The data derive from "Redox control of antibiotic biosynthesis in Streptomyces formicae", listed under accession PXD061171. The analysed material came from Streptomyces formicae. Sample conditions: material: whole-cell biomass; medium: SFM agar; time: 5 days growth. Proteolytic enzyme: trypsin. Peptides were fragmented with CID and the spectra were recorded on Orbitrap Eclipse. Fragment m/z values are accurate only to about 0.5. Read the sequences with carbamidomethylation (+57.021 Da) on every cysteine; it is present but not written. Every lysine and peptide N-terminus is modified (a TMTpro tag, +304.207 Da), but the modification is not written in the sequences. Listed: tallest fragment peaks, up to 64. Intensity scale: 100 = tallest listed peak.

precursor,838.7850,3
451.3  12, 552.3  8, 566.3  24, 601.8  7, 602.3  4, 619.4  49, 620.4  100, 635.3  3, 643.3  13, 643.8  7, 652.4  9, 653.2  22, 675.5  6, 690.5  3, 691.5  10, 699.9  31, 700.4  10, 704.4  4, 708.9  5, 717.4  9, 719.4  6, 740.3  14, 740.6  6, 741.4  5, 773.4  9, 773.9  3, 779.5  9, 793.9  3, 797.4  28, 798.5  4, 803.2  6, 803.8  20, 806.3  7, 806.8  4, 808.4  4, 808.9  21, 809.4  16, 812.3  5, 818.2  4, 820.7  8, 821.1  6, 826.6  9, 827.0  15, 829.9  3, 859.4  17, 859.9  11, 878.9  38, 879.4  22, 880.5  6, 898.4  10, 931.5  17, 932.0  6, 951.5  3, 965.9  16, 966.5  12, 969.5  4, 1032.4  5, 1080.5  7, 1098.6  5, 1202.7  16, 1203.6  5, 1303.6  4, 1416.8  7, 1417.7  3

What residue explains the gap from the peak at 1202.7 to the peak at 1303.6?
The peaks are 100.9 apart, matching threonine (T) with residue mass 101.0.

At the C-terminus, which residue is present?
Lysine, written K.

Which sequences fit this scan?
TVDVSPEAVTIEATGSSDK
ID confidence: 99%

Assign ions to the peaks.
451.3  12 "y1", 552.3  8 "b8(2+)", 566.3  24 "y2", 601.8  7 "b9(2+)", 602.3  4 "unknown", 619.4  49 "unknown", 620.4  100 "b3", 635.3  3 "y3-H2O", 643.3  13 "b10-H2O(2+)", 643.8  7 "unknown", 652.4  9 "b10(2+)", 653.2  22 "y3", 675.5  6 "unknown", 690.5  3 "unknown", 691.5  10 "unknown", 699.9  31 "b11-H2O(2+)", 700.4  10 "unknown", 704.4  4 "unknown", 708.9  5 "b11(2+)", 717.4  9 "unknown", 719.4  6 "b4", 740.3  14 "y4", 740.6  6 "unknown", 741.4  5 "unknown", 773.4  9 "b12(2+)", 773.9  3 "unknown", 779.5  9 "y5-H2O", 793.9  3 "unknown", 797.4  28 "y5", 798.5  4 "y5 13C", 803.2  6 "unknown", 803.8  20 "unknown", 806.3  7 "unknown", 806.8  4 "unknown", 808.4  4 "unknown", 808.9  21 "b13(2+)", 809.4  16 "unknown", 812.3  5 "unknown", 818.2  4 "unknown", 820.7  8 "unknown", 821.1  6 "unknown", 826.6  9 "unknown", 827.0  15 "unknown", 829.9  3 "unknown", 859.4  17 "b14(2+)", 859.9  11 "unknown", 878.9  38 "b15-H2O(2+)", 879.4  22 "unknown", 880.5  6 "unknown", 898.4  10 "y6", 931.5  17 "b16(2+)", 932.0  6 "unknown", 951.5  3 "y7-H2O", 965.9  16 "b17-H2O(2+)", 966.5  12 "unknown", 969.5  4 "y7", 1032.4  5 "unknown", 1080.5  7 "y8-H2O", 1098.6  5 "y8", 1202.7  16 "b9", 1203.6  5 "b9 13C", 1303.6  4 "b10", 1416.8  7 "b11", 1417.7  3 "b11 13C"

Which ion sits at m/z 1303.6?
m/z 1303.6: b10, the first 10 residues (TVDVSPEAVT), charge 1+.